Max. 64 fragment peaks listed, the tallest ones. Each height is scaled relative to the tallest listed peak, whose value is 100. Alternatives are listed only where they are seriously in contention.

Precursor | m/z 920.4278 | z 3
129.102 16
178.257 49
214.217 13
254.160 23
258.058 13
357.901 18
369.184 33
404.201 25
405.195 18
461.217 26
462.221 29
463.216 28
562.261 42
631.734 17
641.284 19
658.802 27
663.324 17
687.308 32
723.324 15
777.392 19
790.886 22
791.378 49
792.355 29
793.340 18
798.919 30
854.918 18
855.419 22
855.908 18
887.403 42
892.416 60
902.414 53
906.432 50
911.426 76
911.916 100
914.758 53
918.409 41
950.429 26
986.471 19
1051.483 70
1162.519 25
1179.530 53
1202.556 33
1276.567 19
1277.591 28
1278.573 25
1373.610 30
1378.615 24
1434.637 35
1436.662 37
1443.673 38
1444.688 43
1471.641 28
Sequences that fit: unidentified

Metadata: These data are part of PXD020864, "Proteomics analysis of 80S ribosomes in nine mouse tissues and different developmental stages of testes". The sample material stems from Mus musculus. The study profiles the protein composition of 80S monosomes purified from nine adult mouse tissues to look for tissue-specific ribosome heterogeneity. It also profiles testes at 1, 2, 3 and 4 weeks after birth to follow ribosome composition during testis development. Sample details: material: kidney; time: adult; extract: 80S ribosome (monosome) proteins. The enzyme used for digestion was trypsin. Instrument: Orbitrap Fusion Lumos (fragmentation by HCD).